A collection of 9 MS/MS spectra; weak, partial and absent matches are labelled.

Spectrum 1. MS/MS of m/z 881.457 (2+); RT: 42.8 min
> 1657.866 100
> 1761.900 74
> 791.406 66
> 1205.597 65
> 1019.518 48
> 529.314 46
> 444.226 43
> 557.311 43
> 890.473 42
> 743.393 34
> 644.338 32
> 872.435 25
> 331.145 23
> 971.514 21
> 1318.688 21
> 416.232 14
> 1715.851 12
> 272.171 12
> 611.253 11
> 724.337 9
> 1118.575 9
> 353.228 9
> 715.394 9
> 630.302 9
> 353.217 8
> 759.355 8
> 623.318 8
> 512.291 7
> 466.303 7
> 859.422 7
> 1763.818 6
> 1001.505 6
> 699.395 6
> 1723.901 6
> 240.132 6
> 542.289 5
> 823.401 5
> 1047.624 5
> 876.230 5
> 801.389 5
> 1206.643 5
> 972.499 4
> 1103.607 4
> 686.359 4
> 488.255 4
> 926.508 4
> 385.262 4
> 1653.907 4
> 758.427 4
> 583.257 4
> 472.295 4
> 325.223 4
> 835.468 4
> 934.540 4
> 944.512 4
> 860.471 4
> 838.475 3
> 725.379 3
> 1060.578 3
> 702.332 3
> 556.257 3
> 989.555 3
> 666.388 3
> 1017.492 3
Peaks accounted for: 272.171 y2 | 331.145 b3 | 385.262 y3 | 416.232 a4 | 444.226 b4 | 472.295 y4 | 512.291 y5-NH3 | 529.314 y5 | 557.311 b5 | 644.338 y6 | 715.394 a6 | 725.379 b6-H2O | 743.393 b6 | 791.406 y7 | 872.435 b7 | 890.473 y8 | 971.514 b8 | 1001.505 y9-H2O | 1019.518 y9 | 1118.575 b9 | 1205.597 y10 | 1318.688 y11 | 1761.900 precursor
Call: LGC(+57.02)LIWEVFN(+0.98)GSLPR (very high)
Modifications: carbamidomethylation on C3 and deamidation on N10
Calculated mass: 1760.8920 Da
Explained intensity: 67%

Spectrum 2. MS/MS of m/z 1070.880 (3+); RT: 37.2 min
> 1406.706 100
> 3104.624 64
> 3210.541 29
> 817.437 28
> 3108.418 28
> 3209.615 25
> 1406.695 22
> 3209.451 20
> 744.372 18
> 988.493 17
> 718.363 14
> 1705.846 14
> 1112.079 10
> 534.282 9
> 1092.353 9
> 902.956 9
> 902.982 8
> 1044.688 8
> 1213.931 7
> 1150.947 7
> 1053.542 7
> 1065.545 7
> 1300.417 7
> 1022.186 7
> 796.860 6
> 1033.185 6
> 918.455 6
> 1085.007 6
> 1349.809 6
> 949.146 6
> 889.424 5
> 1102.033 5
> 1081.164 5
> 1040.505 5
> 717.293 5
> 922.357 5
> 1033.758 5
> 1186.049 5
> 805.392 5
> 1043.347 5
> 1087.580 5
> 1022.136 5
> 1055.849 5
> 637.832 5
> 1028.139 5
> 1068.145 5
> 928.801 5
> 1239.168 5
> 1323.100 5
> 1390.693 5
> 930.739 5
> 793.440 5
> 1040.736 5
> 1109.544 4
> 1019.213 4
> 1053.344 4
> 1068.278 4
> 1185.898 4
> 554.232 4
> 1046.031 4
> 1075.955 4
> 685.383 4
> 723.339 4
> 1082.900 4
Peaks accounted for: 718.363 internal-PSVC(+71.04)FL | 744.372 y14-H2O++ | 889.424 b10 | 988.493 b11 | 1112.079 y20++ | 1406.706 y13 | 1705.846 b17
Call: VLSGSSSEAAVPSVC(+71.04)FLVPPPNQEAQEAVAR (very low)

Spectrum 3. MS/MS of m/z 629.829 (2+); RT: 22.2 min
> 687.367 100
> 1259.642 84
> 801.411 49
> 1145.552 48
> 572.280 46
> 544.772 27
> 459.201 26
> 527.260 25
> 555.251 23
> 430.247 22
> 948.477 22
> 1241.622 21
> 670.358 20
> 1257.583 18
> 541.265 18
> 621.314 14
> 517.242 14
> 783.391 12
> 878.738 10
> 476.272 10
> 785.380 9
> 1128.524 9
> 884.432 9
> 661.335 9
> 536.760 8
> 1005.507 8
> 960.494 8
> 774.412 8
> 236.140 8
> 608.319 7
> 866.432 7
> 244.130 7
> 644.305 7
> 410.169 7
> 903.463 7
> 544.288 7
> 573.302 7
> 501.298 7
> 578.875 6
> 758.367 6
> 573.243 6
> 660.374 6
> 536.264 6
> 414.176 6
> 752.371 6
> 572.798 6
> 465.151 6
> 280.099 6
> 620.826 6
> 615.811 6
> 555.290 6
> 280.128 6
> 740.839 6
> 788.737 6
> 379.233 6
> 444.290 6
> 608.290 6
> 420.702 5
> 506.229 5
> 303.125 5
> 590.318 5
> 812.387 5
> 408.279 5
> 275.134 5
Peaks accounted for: 236.140 b3-H2O | 244.130 y2-H2O | 476.272 y4 | 536.264 y10-NH3++ | 541.265 internal-PNTLD | 544.288 a6 | 544.772 y10++ | 555.251 b6-NH3 | 572.280 b6 | 590.318 y5 | 620.826 precursor-H2O++ | 621.314 precursor-NH3++ | 687.367 y6 | 783.391 b8 | 801.411 y7 | 866.432 b9-H2O | 884.432 b9 | 948.477 y8 | 1005.507 y9 | 1128.524 y11-NH3 | 1145.552 y11
Call: LGT(-18.01)GFNPNTLDK (high)
Modifications: dehydration on T3
Calculated mass: 1257.6354 Da
Explained intensity: 49%

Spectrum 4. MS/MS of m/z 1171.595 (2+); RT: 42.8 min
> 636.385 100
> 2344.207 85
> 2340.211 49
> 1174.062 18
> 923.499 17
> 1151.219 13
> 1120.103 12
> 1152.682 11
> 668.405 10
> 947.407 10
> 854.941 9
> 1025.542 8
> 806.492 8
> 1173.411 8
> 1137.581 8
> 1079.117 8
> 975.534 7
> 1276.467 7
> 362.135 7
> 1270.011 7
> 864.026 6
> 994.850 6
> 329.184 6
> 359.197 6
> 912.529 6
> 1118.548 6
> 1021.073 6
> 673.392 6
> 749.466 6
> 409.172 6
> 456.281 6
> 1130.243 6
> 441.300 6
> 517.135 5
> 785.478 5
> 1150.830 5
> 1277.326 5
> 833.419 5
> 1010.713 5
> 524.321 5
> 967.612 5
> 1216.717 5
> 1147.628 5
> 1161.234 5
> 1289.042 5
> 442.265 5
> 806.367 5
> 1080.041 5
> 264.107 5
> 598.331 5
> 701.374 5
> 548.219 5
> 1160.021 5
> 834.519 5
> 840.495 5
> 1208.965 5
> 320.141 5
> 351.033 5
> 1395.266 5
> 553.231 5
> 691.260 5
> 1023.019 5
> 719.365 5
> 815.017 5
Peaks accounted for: no assignments
Call: unknown

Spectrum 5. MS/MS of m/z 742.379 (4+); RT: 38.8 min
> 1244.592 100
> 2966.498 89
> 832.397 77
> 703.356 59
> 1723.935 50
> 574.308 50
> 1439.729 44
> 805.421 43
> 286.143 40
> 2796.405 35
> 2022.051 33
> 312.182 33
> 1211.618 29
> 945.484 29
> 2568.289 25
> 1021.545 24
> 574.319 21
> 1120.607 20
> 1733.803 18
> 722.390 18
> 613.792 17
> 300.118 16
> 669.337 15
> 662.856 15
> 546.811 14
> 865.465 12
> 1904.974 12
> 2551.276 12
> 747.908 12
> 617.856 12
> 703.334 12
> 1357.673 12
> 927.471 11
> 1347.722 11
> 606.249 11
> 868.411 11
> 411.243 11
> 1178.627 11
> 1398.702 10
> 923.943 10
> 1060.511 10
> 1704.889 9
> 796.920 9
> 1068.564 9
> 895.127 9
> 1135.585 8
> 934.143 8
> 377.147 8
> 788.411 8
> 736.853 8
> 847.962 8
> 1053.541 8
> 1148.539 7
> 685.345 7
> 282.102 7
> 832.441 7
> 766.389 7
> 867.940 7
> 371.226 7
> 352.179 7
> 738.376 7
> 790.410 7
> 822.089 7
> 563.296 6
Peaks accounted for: 286.143 b3 | 300.118 internal-PSD | 312.182 y2 | 352.179 y5++ | 377.147 internal-NFD | 411.243 y3 | 574.308 y4 | 613.792 y10-H2O++ | 685.345 y5-H2O | 703.356 y5 | 736.853 y12++ | 747.908 b13++ | 796.920 b14-NH3++ | 805.421 b14++ | 832.397 y6 | 923.943 y15++ | 927.471 y7-H2O | 945.484 y7 | 1021.545 b9 | 1060.511 y8 | 1120.607 b10 | 1244.592 y10 | 1347.722 b12 | 1357.673 y11 | 1398.702 y23++ | 1704.889 b15-H2O | 1733.803 y14 | 2022.051 b18 | 2551.276 y21-NH3 | 2568.289 y21 | 2796.405 y23 | 2966.498 precursor
Call: GLDISNVKH(+57.02)VINFDLPSDIEEYVHR (low); alternatively GLDISNVK(+57.02)HVINFDLPSDIEEYVHR (very low)

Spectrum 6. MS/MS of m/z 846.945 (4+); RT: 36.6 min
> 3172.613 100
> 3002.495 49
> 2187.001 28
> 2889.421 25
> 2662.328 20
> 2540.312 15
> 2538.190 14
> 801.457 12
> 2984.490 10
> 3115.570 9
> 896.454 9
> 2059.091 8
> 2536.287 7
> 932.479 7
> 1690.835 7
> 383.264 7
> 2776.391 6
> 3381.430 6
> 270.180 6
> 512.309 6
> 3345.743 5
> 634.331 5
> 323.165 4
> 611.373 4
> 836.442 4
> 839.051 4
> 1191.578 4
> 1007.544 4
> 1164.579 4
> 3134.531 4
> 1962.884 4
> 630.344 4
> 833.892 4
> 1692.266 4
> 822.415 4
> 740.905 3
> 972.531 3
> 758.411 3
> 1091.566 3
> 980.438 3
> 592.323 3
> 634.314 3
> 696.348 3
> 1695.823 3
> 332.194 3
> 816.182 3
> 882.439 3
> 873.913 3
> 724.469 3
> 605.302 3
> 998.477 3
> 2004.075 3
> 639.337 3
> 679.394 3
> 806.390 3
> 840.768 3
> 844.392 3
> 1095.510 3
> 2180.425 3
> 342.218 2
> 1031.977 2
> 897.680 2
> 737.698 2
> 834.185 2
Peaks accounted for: 270.180 b3 | 383.264 b4 | 611.373 b6 | 634.331 y10++ | 679.394 y6-H2O | 724.469 b7 | 740.905 b13++ | 896.454 y15++ | 2889.421 y24 | 2984.490 y25-H2O | 3002.495 y25 | 3115.570 y26 | 3172.613 y27
Call: LVGILDILDEENRLPQPSDQH(+57.02)FTSVVHQK (very low); alternatively LVGILDILDEENRLPQPSDQHFTSVVH(+57.02)QK (very low)

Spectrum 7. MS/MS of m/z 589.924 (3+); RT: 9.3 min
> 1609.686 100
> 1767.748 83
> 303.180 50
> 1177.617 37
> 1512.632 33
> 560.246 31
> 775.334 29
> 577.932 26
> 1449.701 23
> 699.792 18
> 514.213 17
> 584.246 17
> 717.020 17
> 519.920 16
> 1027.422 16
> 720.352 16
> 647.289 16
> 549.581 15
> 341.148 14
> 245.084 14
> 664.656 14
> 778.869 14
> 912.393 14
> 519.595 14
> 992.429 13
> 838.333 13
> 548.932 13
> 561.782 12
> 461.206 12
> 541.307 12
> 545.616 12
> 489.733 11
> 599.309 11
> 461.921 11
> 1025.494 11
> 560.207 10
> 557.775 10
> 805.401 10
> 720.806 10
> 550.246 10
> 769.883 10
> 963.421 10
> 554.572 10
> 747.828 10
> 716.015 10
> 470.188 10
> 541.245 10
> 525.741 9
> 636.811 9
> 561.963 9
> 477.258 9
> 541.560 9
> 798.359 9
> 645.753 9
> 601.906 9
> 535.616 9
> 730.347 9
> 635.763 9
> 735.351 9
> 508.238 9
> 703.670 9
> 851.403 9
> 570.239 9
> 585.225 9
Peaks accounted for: 303.180 y2 | 341.148 internal-PNE | 470.188 internal-PNEE | 514.213 y8++ | 584.246 precursor-NH3+++ | 699.792 y11++ | 775.334 y6 | 912.393 y7 | 1027.422 y8 | 1512.632 y12 | 1609.686 y13 | 1767.748 precursor
Call: (+57.02)-TPNEEIDHQNDDQR (moderate)

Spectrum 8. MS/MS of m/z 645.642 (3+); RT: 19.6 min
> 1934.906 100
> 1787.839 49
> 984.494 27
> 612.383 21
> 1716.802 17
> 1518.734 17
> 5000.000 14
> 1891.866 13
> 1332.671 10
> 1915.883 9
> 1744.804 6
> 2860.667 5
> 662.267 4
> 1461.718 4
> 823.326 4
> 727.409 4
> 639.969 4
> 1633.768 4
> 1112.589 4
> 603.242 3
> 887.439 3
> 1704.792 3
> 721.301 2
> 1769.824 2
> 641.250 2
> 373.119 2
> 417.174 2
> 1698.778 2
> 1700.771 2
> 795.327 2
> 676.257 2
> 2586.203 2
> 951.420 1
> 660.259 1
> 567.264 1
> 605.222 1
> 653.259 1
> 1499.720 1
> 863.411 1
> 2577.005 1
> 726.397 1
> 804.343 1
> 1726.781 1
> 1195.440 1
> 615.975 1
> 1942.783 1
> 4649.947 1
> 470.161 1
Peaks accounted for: 373.119 internal-PC(+57.02)D | 417.174 b4 | 603.242 b6 | 612.383 y5 | 639.969 precursor-NH3+++ | 653.259 b12-H2O++ | 660.259 b7 | 662.267 b12++ | 727.409 y6 | 795.327 a8 | 823.326 b8 | 887.439 y7 | 951.420 b9 | 984.494 y8 | 1112.589 y9 | 1332.671 y11 | 1461.718 y12 | 1518.734 y13 | 1633.768 y14 | 1698.778 y15-H2O | 1716.802 y15 | 1769.824 y16-H2O | 1787.839 y16 | 1934.906 precursor
Call: FAT(-18.01)DGEGYKPC(+57.02)DPQVIR (moderate); alternatively FATD(-18.01)GEGYKPC(+57.02)DPQVIR (very low)

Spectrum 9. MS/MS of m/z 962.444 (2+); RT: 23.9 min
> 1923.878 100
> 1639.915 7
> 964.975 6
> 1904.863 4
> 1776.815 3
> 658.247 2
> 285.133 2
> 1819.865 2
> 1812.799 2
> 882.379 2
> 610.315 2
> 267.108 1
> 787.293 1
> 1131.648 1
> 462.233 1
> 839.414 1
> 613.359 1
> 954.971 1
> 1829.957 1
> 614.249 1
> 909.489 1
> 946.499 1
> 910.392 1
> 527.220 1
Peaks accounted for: 285.133 b2 | 462.233 y4 | 658.247 b5 | 787.293 b6 | 1776.815 y15 | 1923.878 precursor
Call: FHEEDETSFQLVDTAR (high)
Modifications: none
Calculated mass: 1922.8646 Da
Explained intensity: 75%
Peptide ends: one end was not made by the enzyme

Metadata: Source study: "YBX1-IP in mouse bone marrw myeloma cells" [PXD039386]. The sample was sourced from Mus musculus. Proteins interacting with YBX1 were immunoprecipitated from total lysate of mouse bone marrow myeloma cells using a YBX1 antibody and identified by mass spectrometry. Recorded for this sample: material: bone marrow myeloma cells; treatment: immunoprecipitation with anti-YBX1 antibody; extract: YBX1 immunoprecipitate, in-gel trypsin digest. The digesting enzyme was trypsin. The spectra come from Q Exactive HF, and fragmentation was by CID.